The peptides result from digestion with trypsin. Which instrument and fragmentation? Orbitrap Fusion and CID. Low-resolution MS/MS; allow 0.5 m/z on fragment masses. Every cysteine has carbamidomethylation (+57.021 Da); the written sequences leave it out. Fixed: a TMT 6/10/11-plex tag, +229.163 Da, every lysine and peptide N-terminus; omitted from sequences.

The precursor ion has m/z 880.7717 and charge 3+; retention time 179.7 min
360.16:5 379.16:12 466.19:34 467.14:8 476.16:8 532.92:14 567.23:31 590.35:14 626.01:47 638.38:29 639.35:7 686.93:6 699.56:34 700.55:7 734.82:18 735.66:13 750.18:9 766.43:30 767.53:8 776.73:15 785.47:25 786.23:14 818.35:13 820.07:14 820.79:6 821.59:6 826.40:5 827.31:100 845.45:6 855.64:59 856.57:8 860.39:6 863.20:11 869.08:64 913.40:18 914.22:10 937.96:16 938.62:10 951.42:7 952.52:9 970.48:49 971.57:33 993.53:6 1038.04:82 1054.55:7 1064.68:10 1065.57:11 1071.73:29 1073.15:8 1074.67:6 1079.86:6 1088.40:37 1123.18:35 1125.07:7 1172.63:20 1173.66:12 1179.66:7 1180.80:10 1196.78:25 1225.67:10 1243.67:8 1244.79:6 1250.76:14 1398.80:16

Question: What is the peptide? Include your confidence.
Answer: {"GLDYAAMLDAFATTGFQATSFGR": "confident, 99%"}

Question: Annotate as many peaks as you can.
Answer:
379.16 → y3
466.19 → y4
567.23 → y5
638.38 → y6
766.43 → y7
913.40 → y8
970.48 → y9
1071.73 → y10
1172.63 → y11
1243.67 → y12
845.45 → y16++
951.42 → b7
1064.68 → b8
532.92 → b8++
1179.66 → b9
1250.76 → b10
699.56 → b11++
734.82 → b12++
785.47 → b13++
1088.40 → b19++
952.52 → y9-H2O
686.93 → y13-H2O++
827.31 → b14-H2O++
855.64 → b15-H2O++
467.14 → y4 isotope
639.35 → y6 isotope
767.53 → y7 isotope
914.22 → y8 isotope
971.57 → y9 isotope
1173.66 → y11 isotope
1244.79 → y12 isotope

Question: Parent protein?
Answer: Deoxyhypusine synthase (PAPYR_7741, A0ABQ8UEW5), residues 40 to 62.

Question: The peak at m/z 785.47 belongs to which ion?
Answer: The peak at m/z 785.47 belongs to b13++, i.e. the first 13 residues (GLDYAAMLDAFAT), charge 2+.

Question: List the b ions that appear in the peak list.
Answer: b7, b8, b9, b10, b11, b12, b13 and b19.

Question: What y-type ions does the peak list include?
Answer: y3, y4, y5, y6, y7, y8, y9, y10, y11, y12 and y16.